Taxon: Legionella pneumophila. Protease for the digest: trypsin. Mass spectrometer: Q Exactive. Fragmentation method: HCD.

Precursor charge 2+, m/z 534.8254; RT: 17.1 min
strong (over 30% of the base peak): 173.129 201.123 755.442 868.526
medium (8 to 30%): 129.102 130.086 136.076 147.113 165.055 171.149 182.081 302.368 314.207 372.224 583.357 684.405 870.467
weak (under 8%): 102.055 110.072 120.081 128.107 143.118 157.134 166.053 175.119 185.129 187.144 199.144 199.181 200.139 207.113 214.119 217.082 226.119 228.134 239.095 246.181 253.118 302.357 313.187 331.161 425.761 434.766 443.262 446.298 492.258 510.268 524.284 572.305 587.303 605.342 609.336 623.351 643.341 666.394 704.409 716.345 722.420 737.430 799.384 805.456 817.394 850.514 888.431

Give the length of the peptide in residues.
The peptide has 10 residues.

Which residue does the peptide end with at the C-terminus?
That is lysine (K).

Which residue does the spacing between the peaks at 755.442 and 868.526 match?
The gap comes to 113.084. The residue that fits is leucine or isoleucine (L/I), residue mass 113.084.

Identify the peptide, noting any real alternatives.
SILATHTVVK
Confidence in the match: 0.98

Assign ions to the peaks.
y1: 147.113
y2: 246.181
y4: 446.298
y5: 583.357
y6: 684.405
y7: 755.442
y8: 868.526
y8++: 434.766
b2: 201.123
b3: 314.207
b6: 623.351
y1-H2O: 129.102
y1-NH3: 130.086
y6-H2O: 666.394
y7-H2O: 737.430
y8-H2O: 850.514
y8-H2O++: 425.761
b6-H2O: 605.342
b8-H2O: 805.456
a2: 173.129
LA-CO internal: 157.134
VV-CO internal: 171.149
LA internal: 185.129
VV internal: 199.144
immonium H: 110.072

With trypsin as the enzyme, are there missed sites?
Zero.

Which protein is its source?
Putative copper efflux ATPase (copA2, Q8RNQ3), residues 988 to 997 (other genes whose proteins hold it: 3).